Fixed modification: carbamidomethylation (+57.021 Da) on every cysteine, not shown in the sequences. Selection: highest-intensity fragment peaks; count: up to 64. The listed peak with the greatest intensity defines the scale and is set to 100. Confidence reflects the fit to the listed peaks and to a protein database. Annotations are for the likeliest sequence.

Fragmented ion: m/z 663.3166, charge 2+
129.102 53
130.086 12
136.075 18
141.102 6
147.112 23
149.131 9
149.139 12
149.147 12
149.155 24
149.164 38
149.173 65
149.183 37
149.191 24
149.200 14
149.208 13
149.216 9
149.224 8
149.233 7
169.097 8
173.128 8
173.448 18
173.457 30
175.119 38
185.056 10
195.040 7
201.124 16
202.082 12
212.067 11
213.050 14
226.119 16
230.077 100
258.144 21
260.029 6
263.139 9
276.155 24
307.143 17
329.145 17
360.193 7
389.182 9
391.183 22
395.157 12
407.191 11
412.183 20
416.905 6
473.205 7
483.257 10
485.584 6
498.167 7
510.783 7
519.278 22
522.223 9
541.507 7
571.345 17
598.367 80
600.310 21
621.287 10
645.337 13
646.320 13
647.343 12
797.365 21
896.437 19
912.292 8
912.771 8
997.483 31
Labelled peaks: 147.11 y1 +K | 276.16 y2 +E | 391.18 y3 +D | 519.28 y4 +K | 797.37 y6 +YD | 896.44 y7 +V | 997.48 y8 +T | 230.08 b2 +DN | 329.15 b3 +V | 129.10 y1-H2O | 130.09 y1-NH3 | 258.14 y2-H2O | 212.07 b2-H2O | 213.05 b2-NH3 | 412.18 b4-H2O | 202.08 a2 | 407.19 internal-YDK | 522.22 internal-YDKD | 136.08 imm. Y
Candidates, best first:
- DNVTVYDKDEK	confident
Modified residues: none | Elemental formula: C56H88N14O23 | Calculated mass: 1324.6147 Da | Error: +3.0 ppm | Matched intensity: 39% | Bond coverage: 8 of 10 | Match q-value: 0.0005 | Source protein: Glutamine--fructose-6-phosphate aminotransferase [isomerizing] (glmS, Q8RG65) | Residues the ladder does not order: D1-N2, Y6-D7

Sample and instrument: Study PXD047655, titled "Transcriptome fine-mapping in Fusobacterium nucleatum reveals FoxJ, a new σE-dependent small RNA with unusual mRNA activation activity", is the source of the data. Organism(s): Fusobacterium nucleatum subsp. nucleatum ATCC 23726. Gel band excision with in-gel trypsin digestion, or reduction/alkylation, acetone precipitation, Lys-C/trypsin digestion of total protein; nanoLC-MS/MS on Orbitrap Fusion ETD with EASY-nLC 1000; MaxQuant label-free quantification. Sample conditions: strain: ATCC 23726; material: cells; genome: NZ_CP028109.1. The protease here was trypsin. Fragmentation was carried out by HCD, with Orbitrap Fusion as the instrument.